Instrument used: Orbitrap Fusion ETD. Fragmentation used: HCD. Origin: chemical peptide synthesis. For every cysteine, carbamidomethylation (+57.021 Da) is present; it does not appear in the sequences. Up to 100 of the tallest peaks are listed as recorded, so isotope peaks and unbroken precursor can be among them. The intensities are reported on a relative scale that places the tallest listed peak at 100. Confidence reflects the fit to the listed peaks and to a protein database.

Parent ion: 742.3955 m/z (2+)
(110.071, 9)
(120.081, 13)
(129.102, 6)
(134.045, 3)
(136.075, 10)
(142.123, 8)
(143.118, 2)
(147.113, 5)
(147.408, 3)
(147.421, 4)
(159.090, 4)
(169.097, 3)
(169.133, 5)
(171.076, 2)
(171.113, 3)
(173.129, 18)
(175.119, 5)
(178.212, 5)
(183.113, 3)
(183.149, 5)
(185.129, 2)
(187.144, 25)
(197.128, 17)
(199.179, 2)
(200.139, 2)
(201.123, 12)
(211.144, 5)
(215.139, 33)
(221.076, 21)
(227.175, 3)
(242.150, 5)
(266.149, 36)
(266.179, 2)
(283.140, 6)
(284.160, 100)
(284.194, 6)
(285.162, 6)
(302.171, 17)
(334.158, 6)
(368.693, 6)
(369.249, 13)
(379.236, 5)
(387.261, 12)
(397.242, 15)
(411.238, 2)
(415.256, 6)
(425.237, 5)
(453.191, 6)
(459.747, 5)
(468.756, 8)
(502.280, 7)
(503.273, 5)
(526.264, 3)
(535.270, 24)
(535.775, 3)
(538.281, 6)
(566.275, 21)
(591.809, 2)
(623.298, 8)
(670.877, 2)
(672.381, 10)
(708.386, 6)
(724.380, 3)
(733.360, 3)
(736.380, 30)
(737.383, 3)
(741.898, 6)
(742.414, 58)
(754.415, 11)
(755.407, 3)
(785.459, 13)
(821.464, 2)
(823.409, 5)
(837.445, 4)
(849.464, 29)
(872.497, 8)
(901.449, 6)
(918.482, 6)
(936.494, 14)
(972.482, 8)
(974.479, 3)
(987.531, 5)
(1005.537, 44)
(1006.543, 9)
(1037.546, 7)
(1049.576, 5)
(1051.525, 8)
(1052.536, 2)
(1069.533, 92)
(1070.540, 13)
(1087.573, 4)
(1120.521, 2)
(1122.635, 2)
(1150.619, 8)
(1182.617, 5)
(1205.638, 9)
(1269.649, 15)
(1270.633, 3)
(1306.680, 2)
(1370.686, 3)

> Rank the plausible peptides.
ITSLPAM[Oxidation]HLGLLSD
P(correct): 99%

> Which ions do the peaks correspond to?
110.07 → imm H
134.05 → y1
143.12 → internal LG-CO
169.10 → internal PA
171.11 → internal LG
173.13 → internal SL-CO
183.11 → internal SL-H2O
183.15 → internal LP-CO
187.14 → a2
197.13 → b2-H2O
199.18 → internal LL-CO
201.12 → internal SL
211.14 → internal LP
215.14 → b2
221.08 → y2
227.18 → internal LL
284.16 → b3-H2O
284.19 → internal LGL
285.16 → b3-H2O M+1
302.17 → b3
334.16 → y3
387.26 → a4
397.24 → b4-H2O
415.26 → b4
453.19 → internal PAM[Oxidation]H
503.27 → y10-CH4SO++
526.26 → y10-H2O++
535.27 → y10++
535.78 → y10++ M+1
566.28 → internal PAM[Oxidation]HL
591.81 → y11++
623.30 → internal PAM[Oxidation]HLG
754.42 → y7
755.41 → y7 M+1
837.45 → y8-CH4SO
901.45 → y8
972.48 → y9
1005.54 → y10-CH4SO
1006.54 → y10-CH4SO M+1
1037.55 → b10
1051.53 → y10-H2O
1052.54 → y10-H2O M+1
1069.53 → y10
1070.54 → y10 M+1
1122.64 → a11
1150.62 → b11
1182.62 → y11
1205.64 → y12-CH4SO
1269.65 → y12
1270.63 → y12 M+1
1370.69 → y13

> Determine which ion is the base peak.
mz=284.160; ion=b3-H2O; description=the first 3 residues (ITS), charge 1+ after loss of water

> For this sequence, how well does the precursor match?
m/z (calc) = 742.3949; error = +0.8 ppm.

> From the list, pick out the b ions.
b2, b3, b4, b10 and b11.